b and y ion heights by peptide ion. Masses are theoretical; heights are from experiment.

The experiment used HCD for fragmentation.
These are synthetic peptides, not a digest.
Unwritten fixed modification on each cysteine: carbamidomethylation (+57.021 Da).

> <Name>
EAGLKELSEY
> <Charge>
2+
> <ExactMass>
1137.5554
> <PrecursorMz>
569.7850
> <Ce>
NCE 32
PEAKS
MZ 182.081; I 100; label y1
MZ 201.087; I 7; label b2
MZ 258.108; I 7; label b3
MZ 311.124; I 3; label y2
MZ 371.193; I 2; label b4
MZ 398.156; I 3; label y3
MZ 499.287; I 3; label b5
MZ 741.414; I 7; label b7
MZ 768.377; I 10; label y6
MZ 828.446; I 7; label b8
MZ 938.483; I 9; label y8
MZ 957.489; I 7; label b9
MZ 1009.520; I 1; label y9
END

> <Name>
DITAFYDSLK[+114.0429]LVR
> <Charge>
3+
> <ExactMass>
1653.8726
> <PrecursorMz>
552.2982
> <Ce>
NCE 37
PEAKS
MZ 175.119; I 23; label y1
MZ 229.118; I 26; label b2
MZ 274.187; I 19; label y2
MZ 315.208; I 1; label y4(2+)
MZ 330.166; I 7; label b3
MZ 371.750; I 2; label y5(2+)
MZ 387.271; I 30; label y3
MZ 401.203; I 2; label b4
MZ 415.266; I 3; label y6(2+)
MZ 554.311; I 4; label y8(2+)
MZ 627.846; I 3; label y9(2+)
MZ 629.409; I 42; label y4
MZ 742.493; I 17; label y5
MZ 829.525; I 59; label y6
MZ 944.552; I 100; label y7
MZ 1107.616; I 66; label y8
MZ 1254.684; I 25; label y9
END

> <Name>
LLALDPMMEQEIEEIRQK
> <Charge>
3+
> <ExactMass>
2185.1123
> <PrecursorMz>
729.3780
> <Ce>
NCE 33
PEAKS
MZ 147.113; I 12; label y1
MZ 227.175; I 59; label b2
MZ 275.171; I 1; label y2
MZ 298.213; I 26; label b3
MZ 431.272; I 12; label y3
MZ 544.357; I 12; label y4
MZ 651.338; I 2; label y10(2+)
MZ 673.399; I 10; label y5
MZ 716.859; I 8; label y11(2+)
MZ 782.379; I 7; label y12(2+)
MZ 802.442; I 19; label y6
MZ 830.905; I 100; label y13(2+)
MZ 888.419; I 20; label y14(2+)
MZ 915.526; I 15; label y7
MZ 944.961; I 11; label y15(2+)
MZ 980.479; I 21; label y16(2+)
MZ 1037.021; I 5; label y17(2+)
MZ 1044.568; I 14; label y8
MZ 1172.627; I 13; label y9
MZ 1301.670; I 13; label y10
MZ 1432.710; I 8; label y11
END

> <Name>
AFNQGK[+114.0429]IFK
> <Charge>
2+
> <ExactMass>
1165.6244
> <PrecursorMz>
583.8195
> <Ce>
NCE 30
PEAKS
MZ 147.113; I 58; label y1
MZ 219.113; I 41; label b2
MZ 294.181; I 69; label y2
MZ 333.156; I 12; label b3
MZ 407.265; I 21; label y3
MZ 417.745; I 5; label y6(2+)
MZ 461.214; I 4; label b4
MZ 474.767; I 23; label y7(2+)
MZ 548.301; I 14; label y8(2+)
MZ 649.403; I 13; label y4
MZ 706.425; I 93; label y5
MZ 760.374; I 6; label b6
MZ 834.483; I 42; label y6
MZ 873.458; I 4; label b7
MZ 948.526; I 100; label y7
MZ 1020.526; I 4; label b8
MZ 1095.595; I 3; label y8
END

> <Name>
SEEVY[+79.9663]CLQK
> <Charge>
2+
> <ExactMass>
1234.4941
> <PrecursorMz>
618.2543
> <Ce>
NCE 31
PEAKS
MZ 147.113; I 27; label y1
MZ 217.082; I 97; label b2
MZ 275.171; I 19; label y2
MZ 346.124; I 43; label b3
MZ 388.255; I 12; label y3
MZ 396.162; I 3; label y5(2+)
MZ 445.193; I 4; label b4
MZ 445.696; I 11; label y6(2+)
MZ 548.286; I 26; label y4
MZ 791.316; I 100; label y5
MZ 848.253; I 2; label b6
MZ 890.384; I 58; label y6
MZ 1019.427; I 27; label y7
END

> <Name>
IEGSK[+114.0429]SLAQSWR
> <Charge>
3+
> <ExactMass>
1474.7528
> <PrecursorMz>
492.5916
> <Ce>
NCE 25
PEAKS
MZ 175.119; I 8; label y1
MZ 243.134; I 54; label b2
MZ 288.648; I 6; label y4(2+)
MZ 300.155; I 4; label b3
MZ 315.166; I 2; label b5(2+)
MZ 324.167; I 7; label y5(2+)
MZ 361.198; I 10; label y2
MZ 448.230; I 45; label y3
MZ 450.743; I 4; label b8(2+)
MZ 545.294; I 23; label y8(2+)
MZ 558.288; I 3; label b10(2+)
MZ 576.289; I 67; label y4
MZ 588.810; I 14; label y9(2+)
MZ 617.320; I 100; label y10(2+)
MZ 647.326; I 90; label y5
MZ 681.842; I 50; label y11(2+)
MZ 716.357; I 9; label b6
MZ 760.410; I 27; label y6
MZ 829.441; I 10; label b7
MZ 847.442; I 43; label y7
MZ 900.479; I 6; label b8
END

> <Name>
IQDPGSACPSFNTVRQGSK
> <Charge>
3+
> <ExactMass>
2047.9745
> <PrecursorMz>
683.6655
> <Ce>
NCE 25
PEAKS
MZ 242.150; I 16; label b2
MZ 357.177; I 15; label b3
MZ 610.823; I 3; label y11(2+)
MZ 690.838; I 4; label y12(2+)
MZ 726.357; I 3; label y13(2+)
MZ 769.873; I 3; label y14(2+)
MZ 798.383; I 7; label y15(2+)
MZ 846.910; I 100; label y16(2+)
MZ 904.423; I 63; label y17(2+)
MZ 968.453; I 3; label y18(2+)
MZ 1220.638; I 5; label y11
END